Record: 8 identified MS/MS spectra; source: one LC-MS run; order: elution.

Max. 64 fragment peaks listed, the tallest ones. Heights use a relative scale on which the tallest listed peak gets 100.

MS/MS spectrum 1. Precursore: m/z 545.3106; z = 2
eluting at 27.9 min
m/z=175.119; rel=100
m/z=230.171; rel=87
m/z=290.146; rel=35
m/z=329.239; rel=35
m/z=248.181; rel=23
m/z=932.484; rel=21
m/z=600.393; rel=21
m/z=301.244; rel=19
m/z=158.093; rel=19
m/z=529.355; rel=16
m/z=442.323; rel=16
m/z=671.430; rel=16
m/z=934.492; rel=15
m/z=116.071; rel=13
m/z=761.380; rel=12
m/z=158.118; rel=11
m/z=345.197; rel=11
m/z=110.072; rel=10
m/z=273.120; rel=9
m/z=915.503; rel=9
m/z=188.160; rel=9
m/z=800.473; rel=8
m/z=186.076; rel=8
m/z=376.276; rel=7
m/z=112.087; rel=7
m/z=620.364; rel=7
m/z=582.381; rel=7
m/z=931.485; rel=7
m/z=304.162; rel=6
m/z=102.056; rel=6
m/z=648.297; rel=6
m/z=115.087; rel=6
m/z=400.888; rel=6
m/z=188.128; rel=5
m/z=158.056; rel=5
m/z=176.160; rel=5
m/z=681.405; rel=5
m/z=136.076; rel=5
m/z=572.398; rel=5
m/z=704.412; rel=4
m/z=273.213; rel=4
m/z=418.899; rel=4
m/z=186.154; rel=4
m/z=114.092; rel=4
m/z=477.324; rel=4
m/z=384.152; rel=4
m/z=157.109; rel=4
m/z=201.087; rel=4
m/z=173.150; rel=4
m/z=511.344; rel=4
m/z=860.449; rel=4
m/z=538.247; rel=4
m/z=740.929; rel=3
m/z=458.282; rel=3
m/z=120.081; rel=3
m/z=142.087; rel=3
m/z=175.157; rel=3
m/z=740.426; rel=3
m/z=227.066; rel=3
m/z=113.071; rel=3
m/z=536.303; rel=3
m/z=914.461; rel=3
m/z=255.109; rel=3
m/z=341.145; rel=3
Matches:
1. [+229.1629]-VLSAAEDR: 99%
Explained intensity: 63%
Protein: E3 ubiquitin-protein ligase TRIM47 (Trim47, Q8C0E3)
Protein positions: 235-242
Ions assigned:
mz,ion
102.056,imm E
112.087,imm R-NH3
157.109,y1-H2O
158.093,y1-NH3
175.119,y1
201.087,internal-AE
230.171,intact tag
273.120,y2-NH3
290.146,y2
301.244,a1
329.239,b1
442.323,b2
511.344,b3-H2O
529.355,b3
536.303,precursor-H2O²⁺
572.398,a4
582.381,b4-H2O
600.393,b4
648.297,y6
671.430,b5
761.380,y7
800.473,b6
915.503,b7

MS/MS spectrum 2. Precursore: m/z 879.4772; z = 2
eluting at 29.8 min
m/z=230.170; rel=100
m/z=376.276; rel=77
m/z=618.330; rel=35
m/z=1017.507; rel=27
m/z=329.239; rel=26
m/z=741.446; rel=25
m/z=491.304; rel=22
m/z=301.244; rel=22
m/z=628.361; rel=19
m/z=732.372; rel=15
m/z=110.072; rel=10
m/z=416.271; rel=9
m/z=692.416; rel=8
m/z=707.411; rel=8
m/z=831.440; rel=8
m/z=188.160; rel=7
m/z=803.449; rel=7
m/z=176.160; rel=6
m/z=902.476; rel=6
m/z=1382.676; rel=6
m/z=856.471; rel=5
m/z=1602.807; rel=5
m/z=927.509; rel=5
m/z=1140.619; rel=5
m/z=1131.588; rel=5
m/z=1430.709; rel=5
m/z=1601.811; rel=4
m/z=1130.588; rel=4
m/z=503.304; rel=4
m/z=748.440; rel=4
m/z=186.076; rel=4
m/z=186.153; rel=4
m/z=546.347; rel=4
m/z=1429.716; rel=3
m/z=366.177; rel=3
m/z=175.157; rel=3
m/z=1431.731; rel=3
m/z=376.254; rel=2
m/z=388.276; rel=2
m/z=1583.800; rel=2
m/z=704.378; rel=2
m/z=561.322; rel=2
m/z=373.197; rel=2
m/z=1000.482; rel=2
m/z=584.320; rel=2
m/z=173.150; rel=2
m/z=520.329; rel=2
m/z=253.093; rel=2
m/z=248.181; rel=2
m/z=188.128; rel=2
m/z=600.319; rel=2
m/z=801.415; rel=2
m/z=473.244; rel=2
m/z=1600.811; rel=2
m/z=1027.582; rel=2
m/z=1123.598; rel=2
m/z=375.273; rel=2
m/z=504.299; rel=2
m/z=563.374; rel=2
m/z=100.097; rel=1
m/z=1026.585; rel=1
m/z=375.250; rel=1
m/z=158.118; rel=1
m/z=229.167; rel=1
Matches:
1. [+229.1629]-VSSDNVADLHDK[+229.1629]: 99%
Explained intensity: 84%
Protein: Proteasome subunit beta type-5 (Psmb5, O55234)
Protein positions: 246-257
Ions assigned:
mz,ion
110.072,imm H
230.170,intact tag
253.093,internal-HD
301.244,a1
329.239,b1
366.177,internal-DLH
376.276,y1
388.276,a2
416.271,b2
491.304,y2
503.304,b3
600.319,b4-H2O
618.330,b4
628.361,y3
704.378,a5
732.372,b5
741.446,y4
803.449,a6
831.440,b6
856.471,y5
902.476,b7
927.509,y6
1000.482,b8-NH3
1017.507,b8
1026.585,y7
1027.582,y7 13C
1123.598,y8-NH3
1130.588,b9
1131.588,b9 13C
1140.619,y8
1382.676,b11
1429.716,y11
1430.709,y11 13C

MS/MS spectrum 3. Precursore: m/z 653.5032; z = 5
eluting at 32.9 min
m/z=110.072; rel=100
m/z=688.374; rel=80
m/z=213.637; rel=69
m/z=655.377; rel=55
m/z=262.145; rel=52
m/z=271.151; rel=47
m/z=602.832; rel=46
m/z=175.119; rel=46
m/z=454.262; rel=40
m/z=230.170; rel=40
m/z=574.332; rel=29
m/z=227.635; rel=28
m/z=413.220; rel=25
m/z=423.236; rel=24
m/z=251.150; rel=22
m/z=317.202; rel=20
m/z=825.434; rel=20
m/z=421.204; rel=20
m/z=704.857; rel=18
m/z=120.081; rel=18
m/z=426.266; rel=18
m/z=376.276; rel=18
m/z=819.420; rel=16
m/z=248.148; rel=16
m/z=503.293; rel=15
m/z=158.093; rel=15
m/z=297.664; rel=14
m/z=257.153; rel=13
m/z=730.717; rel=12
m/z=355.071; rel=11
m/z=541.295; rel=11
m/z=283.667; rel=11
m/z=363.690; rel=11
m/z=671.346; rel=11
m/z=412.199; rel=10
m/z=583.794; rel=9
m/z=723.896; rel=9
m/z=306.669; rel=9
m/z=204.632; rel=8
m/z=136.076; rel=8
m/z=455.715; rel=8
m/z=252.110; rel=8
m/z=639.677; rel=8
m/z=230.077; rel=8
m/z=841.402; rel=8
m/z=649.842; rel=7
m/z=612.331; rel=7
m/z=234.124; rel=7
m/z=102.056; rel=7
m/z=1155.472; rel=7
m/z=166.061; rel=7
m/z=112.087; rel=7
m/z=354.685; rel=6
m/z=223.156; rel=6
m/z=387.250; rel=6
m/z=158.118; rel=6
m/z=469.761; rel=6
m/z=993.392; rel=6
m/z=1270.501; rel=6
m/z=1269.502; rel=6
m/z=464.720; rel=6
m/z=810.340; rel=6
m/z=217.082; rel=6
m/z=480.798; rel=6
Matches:
1. [+229.1629]-SHSANDSEEFFREDDSGADLHNATNLR: 99%
Explained intensity: 65%
Ions assigned:
mz,ion
102.056,imm E
110.072,imm H
112.087,imm R-NH3
120.081,imm F
158.093,y1-NH3
175.119,y1
217.082,internal-SE
223.156,internal-LH-CO
227.635,b2²⁺
230.077,internal-ND
230.170,intact tag
251.150,internal-LH
252.110,internal-HN
262.145,b3-H2O²⁺
271.151,b3²⁺
297.664,b4-H2O²⁺
306.669,b4²⁺
317.202,b1
354.685,b5-H2O²⁺
363.690,b5²⁺
412.199,b6-H2O²⁺
413.220,y7²⁺
421.204,b6²⁺
426.266,a2
454.262,b2
455.715,b7-H2O²⁺
464.720,b7²⁺
469.761,y8²⁺
503.293,y4
541.295,b3
574.332,y5
612.331,b4
671.346,y6-NH3
688.374,y6
825.434,y7
841.402,b6

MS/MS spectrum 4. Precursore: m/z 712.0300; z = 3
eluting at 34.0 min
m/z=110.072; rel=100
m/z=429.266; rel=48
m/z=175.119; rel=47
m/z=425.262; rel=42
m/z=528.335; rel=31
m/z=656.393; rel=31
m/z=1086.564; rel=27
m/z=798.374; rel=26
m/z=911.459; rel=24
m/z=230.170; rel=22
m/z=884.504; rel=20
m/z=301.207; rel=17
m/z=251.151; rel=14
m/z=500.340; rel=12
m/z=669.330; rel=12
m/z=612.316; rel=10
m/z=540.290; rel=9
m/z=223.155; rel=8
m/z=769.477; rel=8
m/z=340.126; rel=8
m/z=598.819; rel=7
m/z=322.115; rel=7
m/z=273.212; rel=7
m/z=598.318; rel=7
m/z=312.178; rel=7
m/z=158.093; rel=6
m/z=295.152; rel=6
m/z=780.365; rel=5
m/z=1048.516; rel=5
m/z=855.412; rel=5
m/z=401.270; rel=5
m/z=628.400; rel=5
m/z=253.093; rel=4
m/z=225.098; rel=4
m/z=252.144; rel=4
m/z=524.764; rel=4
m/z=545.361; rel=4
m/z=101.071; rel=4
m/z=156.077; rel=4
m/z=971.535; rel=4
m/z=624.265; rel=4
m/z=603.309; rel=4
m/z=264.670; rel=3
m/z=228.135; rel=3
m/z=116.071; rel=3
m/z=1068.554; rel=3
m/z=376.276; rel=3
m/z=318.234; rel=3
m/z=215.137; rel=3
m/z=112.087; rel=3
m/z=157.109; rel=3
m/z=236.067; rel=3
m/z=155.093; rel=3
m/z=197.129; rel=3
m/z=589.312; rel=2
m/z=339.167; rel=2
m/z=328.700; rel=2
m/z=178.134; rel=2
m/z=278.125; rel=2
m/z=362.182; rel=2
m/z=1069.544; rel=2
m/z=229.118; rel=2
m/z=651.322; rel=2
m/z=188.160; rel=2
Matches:
1. [+229.1629]-AQVQLDSDHLEEDIHR: 99%
Explained intensity: 90%
Protein: Neurofilament medium polypeptide (Nefm, P08553)
Protein positions: 167-182
Ions assigned:
mz,ion
101.071,imm Q
110.072,imm H
112.087,imm R-NH3
157.109,y1-H2O
158.093,y1-NH3
175.119,y1
223.155,internal-HL-CO
225.098,internal-DH-CO
228.135,internal-QV
229.118,internal-LD
230.170,intact tag
251.151,internal-HL
253.093,internal-DH
273.212,a1
295.152,y2-NH3
301.207,b1
312.178,y2
322.115,internal-SDH-H2O
340.126,internal-SDH
401.270,a2
425.262,y3
429.266,b2
500.340,a3
524.764,y8²⁺
528.335,b3
540.290,y4
603.309,b9-H2O²⁺
612.316,b9²⁺
628.400,a4
651.322,y5-H2O
656.393,b4
669.330,y5
769.477,b5
780.365,y6-H2O
798.374,y6
855.412,b13²⁺
884.504,b6
911.459,y7
971.535,b7
1048.516,y8
1068.554,b8-H2O
1069.544,b8-NH3
1086.564,b8

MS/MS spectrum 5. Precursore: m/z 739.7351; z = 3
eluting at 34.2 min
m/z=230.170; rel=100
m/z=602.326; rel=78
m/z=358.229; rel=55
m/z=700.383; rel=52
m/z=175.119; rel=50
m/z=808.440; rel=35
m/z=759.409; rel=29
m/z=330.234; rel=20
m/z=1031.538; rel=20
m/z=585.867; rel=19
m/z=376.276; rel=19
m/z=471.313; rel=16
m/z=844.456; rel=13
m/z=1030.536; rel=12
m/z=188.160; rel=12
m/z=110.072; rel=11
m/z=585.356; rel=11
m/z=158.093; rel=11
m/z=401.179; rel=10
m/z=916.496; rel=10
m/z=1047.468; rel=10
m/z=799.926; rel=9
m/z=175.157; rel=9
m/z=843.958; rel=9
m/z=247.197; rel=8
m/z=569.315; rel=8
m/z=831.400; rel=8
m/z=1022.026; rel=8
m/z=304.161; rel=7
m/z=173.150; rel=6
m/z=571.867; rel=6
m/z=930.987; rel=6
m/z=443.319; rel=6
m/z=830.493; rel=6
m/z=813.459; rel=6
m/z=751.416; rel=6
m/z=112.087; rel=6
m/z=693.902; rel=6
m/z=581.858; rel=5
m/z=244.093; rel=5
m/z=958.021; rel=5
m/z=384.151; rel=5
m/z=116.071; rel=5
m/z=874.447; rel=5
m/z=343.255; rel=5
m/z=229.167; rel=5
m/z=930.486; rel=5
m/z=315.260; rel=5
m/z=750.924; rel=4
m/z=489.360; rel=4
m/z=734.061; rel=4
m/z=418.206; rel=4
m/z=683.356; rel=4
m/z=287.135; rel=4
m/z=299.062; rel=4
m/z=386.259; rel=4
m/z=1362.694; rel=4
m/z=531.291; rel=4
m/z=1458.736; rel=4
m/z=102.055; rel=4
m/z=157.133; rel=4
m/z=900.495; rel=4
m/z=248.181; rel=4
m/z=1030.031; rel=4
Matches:
1. [+229.1629]-QINDLK[+229.1629]SENDALNER: 99%
Explained intensity: 73%
Protein: Microtubule-associated tumor suppressor 1 homolog (Mtus1, Q5HZI1)
Protein positions: 1038-1052
Ions assigned:
mz,ion
102.055,imm E
112.087,imm R-NH3
158.093,y1-NH3
175.119,y1
230.170,intact tag
244.093,internal-EN
287.135,y2-NH3
304.161,y2
330.234,a1
358.229,b1
401.179,y3-NH3
418.206,y3
443.319,a2
471.313,b2
531.291,y4
585.356,b3
585.867,b6²⁺
602.326,y5
683.356,b4-NH3
693.902,b8²⁺
700.383,b4
734.061,precursor-NH3³⁺
750.924,b9²⁺
759.409,y11²⁺
799.926,b10-NH3²⁺
808.440,b10²⁺
831.400,y7
843.958,b11²⁺
844.456,b11²⁺ 13C
900.495,b12²⁺
930.486,y14²⁺
930.987,y14²⁺ 13C
1047.468,y9

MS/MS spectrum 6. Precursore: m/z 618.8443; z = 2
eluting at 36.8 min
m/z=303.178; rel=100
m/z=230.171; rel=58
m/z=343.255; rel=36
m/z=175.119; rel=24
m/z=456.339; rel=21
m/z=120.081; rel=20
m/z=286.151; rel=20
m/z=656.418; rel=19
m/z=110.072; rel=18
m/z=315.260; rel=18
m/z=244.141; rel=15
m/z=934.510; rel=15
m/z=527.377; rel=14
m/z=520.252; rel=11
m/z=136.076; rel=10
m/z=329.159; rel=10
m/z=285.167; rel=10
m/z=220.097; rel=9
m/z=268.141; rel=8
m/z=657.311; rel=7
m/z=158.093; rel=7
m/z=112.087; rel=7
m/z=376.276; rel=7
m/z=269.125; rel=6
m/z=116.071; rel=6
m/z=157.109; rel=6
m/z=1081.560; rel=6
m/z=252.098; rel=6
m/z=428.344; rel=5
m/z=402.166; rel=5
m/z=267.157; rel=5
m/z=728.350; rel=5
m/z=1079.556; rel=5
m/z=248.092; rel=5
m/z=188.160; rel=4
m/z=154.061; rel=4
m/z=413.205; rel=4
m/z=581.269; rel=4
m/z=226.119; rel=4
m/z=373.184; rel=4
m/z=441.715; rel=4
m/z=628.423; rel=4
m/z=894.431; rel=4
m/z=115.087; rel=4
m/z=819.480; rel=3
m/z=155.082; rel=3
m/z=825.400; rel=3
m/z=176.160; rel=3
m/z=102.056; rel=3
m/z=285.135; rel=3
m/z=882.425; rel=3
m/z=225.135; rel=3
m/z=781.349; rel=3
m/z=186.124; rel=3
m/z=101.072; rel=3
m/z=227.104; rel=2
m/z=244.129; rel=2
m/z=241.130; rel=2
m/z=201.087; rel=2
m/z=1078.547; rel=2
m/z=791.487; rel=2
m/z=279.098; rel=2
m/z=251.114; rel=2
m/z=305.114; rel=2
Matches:
1. [+229.1629]-LIAEYDQR: 99%
Explained intensity: 65%
Protein: RNA polymerase II elongation factor ELL (Ell, O08856)
Protein positions: 589-596
Ions assigned:
mz,ion
101.072,imm Q
102.056,imm E
112.087,imm R-NH3
136.076,imm Y
157.109,y1-H2O
158.093,y1-NH3
175.119,y1
201.087,internal-AE
230.171,intact tag
279.098,internal-YD
285.167,y2-H2O
286.151,y2-NH3
303.178,y2
315.260,a1
343.255,b1
428.344,a2
456.339,b2
527.377,b3
581.269,y4
628.423,a4
656.418,b4
781.349,y6
791.487,a5
819.480,b5
894.431,y7
934.510,b6

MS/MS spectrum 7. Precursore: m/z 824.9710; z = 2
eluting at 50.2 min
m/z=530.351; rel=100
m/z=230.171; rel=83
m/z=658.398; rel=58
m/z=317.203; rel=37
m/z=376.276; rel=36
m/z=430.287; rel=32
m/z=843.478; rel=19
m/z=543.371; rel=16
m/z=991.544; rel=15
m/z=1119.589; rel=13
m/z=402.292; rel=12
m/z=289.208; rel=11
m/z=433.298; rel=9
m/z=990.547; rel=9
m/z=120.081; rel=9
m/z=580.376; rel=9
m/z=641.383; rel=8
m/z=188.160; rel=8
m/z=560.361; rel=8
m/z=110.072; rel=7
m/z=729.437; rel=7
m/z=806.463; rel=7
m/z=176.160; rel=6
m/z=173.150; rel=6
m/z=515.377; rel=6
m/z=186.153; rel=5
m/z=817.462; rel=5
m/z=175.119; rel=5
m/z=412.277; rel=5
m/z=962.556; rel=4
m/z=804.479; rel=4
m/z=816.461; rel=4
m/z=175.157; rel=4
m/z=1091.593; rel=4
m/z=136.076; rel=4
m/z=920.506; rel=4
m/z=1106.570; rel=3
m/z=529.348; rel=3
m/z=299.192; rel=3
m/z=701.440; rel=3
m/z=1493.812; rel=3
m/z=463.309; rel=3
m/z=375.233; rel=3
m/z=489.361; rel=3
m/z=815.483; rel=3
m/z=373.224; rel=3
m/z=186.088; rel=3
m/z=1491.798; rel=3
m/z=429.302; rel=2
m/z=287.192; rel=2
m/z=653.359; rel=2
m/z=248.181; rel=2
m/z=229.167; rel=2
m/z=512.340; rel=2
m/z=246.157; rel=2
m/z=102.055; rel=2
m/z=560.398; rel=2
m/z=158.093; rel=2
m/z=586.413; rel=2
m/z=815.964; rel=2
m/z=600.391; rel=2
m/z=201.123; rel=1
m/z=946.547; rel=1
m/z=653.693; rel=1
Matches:
1. [+229.1629]-SLLDANFEPGK[+229.1629]: 99%
Explained intensity: 82%
Protein: Ubiquitin carboxyl-terminal hydrolase 47 (Usp47, Q8BY87)
Protein positions: 111-121
Ions assigned:
mz,ion
102.055,imm E
120.081,imm F
158.093,internal-AN-CO
186.088,internal-AN
230.171,intact tag
289.208,a1
317.203,b1
376.276,y1
402.292,a2
412.277,b2-H2O
430.287,b2
433.298,y2
512.340,y3-H2O
515.377,a3
530.351,y3
543.371,b3
641.383,y4-H2O
658.398,b4
701.440,a5
729.437,b5
806.463,y5
815.483,a6
815.964,precursor-H2O²⁺
816.461,precursor-NH3²⁺
843.478,b6
920.506,y6
962.556,a7
990.547,b7
991.544,y7
1091.593,a8
1106.570,y8
1119.589,b8

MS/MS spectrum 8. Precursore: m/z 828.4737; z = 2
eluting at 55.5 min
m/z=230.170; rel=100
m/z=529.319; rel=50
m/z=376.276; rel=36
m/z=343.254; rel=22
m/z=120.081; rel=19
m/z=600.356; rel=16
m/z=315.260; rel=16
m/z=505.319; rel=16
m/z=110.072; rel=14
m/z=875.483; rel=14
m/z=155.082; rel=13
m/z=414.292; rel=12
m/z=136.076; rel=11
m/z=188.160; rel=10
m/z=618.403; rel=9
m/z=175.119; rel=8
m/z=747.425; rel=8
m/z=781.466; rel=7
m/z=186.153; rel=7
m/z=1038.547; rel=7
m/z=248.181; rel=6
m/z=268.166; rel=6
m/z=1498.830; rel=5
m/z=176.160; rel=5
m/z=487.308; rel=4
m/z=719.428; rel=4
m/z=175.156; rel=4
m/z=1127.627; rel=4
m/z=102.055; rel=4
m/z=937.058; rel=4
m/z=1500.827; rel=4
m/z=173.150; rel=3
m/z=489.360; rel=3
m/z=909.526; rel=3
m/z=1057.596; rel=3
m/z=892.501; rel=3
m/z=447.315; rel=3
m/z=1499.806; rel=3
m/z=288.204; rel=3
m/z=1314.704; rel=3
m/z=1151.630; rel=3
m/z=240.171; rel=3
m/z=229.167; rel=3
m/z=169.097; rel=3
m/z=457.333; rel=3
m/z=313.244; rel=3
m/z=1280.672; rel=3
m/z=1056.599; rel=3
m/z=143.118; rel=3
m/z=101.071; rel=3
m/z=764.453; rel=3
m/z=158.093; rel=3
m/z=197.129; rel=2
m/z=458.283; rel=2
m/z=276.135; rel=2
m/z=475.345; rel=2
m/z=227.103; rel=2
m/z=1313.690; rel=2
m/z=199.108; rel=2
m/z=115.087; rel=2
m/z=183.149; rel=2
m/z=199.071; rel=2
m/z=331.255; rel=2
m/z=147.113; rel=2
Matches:
1. [+229.1629]-LADAFQYIEK[+229.1629]: 99%
Explained intensity: 73%
Protein: Phospholipid-transporting ATPase IF (Atp11b, Q6DFW5)
Protein positions: 660-669
Ions assigned:
mz,ion
101.071,imm Q
102.055,imm E
120.081,imm F
136.076,imm Y
230.170,intact tag
276.135,internal-FQ
315.260,a1
343.254,b1
376.276,y1
414.292,b2
487.308,y2-H2O
505.319,y2
529.319,b3
600.356,b4
618.403,y3
719.428,a5
747.425,b5
781.466,y4
875.483,b6
892.501,y5-NH3
909.526,y5
1038.547,b7
1056.599,y6
1057.596,y6 13C
1127.627,y7
1151.630,b8
1280.672,b9
1313.690,y9
1314.704,y9 13C

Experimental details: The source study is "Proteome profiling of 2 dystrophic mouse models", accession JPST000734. The biological source of the sample is Mus musculus. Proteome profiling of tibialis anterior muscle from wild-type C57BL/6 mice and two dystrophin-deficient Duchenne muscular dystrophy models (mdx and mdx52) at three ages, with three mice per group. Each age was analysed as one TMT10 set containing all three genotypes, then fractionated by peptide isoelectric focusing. Sample conditions: strain: C57BL/6 background; material: tibialis anterior muscle; health: mixed: healthy and Duchenne muscular dystrophy models; multiplexed genotypes: wild type, mdx, mdx52 (3 mice each); fraction: IEF fraction 40. Cleaved with trypsin. Precursors were fragmented using HCD; instrument: Q Exactive.